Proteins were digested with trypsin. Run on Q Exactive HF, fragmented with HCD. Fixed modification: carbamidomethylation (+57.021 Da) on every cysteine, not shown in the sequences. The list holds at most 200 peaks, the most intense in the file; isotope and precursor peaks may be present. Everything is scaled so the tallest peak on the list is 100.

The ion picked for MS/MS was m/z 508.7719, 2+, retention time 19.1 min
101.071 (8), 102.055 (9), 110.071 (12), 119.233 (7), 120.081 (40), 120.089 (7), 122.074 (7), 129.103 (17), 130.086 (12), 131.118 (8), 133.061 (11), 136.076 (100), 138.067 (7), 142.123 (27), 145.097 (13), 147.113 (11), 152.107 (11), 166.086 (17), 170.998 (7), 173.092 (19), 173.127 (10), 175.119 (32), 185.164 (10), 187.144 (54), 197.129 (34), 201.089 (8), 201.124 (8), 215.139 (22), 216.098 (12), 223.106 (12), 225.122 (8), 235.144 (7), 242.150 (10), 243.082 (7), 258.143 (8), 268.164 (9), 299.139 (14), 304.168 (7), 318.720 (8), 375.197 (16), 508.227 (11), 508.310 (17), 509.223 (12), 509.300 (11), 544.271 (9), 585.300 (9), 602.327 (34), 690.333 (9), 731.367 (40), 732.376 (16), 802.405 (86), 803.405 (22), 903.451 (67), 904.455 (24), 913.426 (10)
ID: ITAENIAER, confident, 99%
Modified residues: none; Molecular formula: C42H73N13O16; Error: -0.6 ppm; Explained intensity: 50%; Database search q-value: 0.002
Peak annotations: y7 = 802.405, y8 = 903.451, a2 = 187.144, y6 = 731.367, b2-H2O = 197.129, y5 = 602.327, y1 = 175.119, y8 isotope = 904.455, y7 isotope = 803.405, b2 = 215.139, int TA = 173.092, y3 = 375.197, y6 isotope = 732.376, int TA-CO = 145.097, y5-NH3 = 585.300, imm(E) = 102.055, b3-H2O = 268.164, int AE = 201.089